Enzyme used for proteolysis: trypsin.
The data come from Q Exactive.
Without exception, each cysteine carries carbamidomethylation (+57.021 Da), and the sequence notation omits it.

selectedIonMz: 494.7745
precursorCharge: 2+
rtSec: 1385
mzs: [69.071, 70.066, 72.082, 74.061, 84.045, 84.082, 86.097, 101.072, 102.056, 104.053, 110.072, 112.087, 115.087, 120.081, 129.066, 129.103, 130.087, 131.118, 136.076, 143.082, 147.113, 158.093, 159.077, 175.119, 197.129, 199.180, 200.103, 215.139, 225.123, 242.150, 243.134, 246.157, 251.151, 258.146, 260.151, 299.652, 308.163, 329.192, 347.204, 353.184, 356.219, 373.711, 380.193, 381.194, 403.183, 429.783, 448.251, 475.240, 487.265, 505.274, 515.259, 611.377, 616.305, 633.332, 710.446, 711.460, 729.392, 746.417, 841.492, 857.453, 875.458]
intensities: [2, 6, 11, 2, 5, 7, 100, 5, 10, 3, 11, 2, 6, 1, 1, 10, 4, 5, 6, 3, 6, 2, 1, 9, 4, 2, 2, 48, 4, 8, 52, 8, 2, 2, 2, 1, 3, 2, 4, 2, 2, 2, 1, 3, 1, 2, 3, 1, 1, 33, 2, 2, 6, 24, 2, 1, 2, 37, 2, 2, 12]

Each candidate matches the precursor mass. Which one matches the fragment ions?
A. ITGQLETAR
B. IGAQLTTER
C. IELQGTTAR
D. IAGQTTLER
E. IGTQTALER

C, peptide IELQGTTAR. How many b and y ions does each candidate match? 5 for A, 3 for B, 11 for C, 3 for D and 2 for E.

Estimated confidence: 0.99
Matched peaks: 175.119 -> y1 +R, 246.157 -> y2 +A, 347.204 -> y3 +T, 448.251 -> y4 +T, 505.274 -> y5 +G, 633.332 -> y6 +Q, 746.417 -> y7 +L, 373.711 -> y7++, 875.458 -> y8 +E, 243.134 -> b2 +IE, 356.219 -> b3 +L, 158.093 -> y1-NH3, 329.192 -> y3-H2O, 487.265 -> y5-H2O, 616.305 -> y6-NH3, 308.163 -> y6-H2O++, 729.392 -> y7-NH3, 857.453 -> y8-H2O, 225.123 -> b2-H2O, 215.139 -> a2, 159.077 -> internal GT, 242.150 -> internal LQ, 74.061 -> immonium T, 84.045 -> immonium E-H2O, 86.097 -> immonium L/I, 101.072 -> immonium Q, 102.056 -> immonium E, 112.087 -> immonium R-NH3